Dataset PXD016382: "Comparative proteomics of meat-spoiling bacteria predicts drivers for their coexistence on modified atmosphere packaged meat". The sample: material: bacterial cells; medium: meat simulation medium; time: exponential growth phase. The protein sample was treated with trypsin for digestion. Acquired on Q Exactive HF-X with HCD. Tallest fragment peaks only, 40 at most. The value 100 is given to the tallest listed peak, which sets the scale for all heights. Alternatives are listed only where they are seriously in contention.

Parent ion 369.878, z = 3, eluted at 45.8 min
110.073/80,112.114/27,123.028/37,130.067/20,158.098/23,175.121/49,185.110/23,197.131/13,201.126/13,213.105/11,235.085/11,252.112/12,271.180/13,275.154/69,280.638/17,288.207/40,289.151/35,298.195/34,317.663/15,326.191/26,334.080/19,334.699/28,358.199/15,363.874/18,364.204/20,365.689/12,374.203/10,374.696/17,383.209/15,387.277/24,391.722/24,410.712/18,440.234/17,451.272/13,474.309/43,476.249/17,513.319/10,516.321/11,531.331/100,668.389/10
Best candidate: TVEETFIIR
Confidence: fairly high
Calculated monoisotopic mass: 1106.5972 Da
Share of listed intensity explained: 25%
Cleavages seen: 3 of 8
Neutral mass: 1106.612 Da
Residues the ladder does not order: T1-V2, E3-I7
Fragment matches: 175.121 is y1; 288.207 is y2; 201.126 is b2; 271.180 is y2-NH3; 531.331 is y4-NH3; 363.874 is p-H2O^3; 364.204 is p-NH3^3